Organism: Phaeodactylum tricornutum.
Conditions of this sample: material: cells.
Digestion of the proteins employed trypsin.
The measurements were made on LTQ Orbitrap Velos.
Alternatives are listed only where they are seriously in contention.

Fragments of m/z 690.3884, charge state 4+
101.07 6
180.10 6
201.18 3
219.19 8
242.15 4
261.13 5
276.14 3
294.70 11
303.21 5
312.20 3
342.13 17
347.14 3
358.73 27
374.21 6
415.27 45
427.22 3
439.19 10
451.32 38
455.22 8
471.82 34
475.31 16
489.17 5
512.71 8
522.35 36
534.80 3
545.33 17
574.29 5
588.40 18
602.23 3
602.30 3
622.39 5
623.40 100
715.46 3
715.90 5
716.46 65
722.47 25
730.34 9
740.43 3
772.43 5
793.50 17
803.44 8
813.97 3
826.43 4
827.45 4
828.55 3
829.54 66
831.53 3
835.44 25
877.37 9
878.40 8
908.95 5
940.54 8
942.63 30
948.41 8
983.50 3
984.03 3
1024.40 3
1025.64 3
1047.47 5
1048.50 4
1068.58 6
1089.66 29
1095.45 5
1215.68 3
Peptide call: (+304.21)-GLLQLIM(+15.99)PEDLFQM(+15.99)AVTAK(+304.21) (confidence 0.99)
PTMs: an iTRAQ 8-plex tag on the N-terminus, oxidation on M7, oxidation on M14 and an iTRAQ 8-plex tag on K19 | Theoretical neutral mass: 2757.5270 Da | Share of listed intensity explained: 65% | Bonds covered: 14 of 18 | From protein: Uncharacterized protein (PTTT1_LOCUS26012, A0A8J9X435) | Species: Phaeodactylum tricornutum | Neutral mass: 2757.524 Da
Annotated peaks:
101.07 imm(Q)
242.15 internal-LQ
261.13 internal-IM(+15.99)
312.20 y3²⁺
342.13 internal-PED
347.14 internal-QM(+15.99)A
374.21 internal-LIM(+15.99)
451.32 y1
475.31 b2
489.17 internal-M(+15.99)PED
522.35 y2
534.80 y7²⁺
588.40 b3
623.40 y3
716.46 b4
722.47 y4
793.50 y5
803.44 y12-CH4SO²⁺
826.43 y12-H2O²⁺
829.54 b5
835.44 y12²⁺
908.95 y13²⁺
940.54 y6
942.63 b6
1068.58 y7
1089.66 b7
1215.68 y8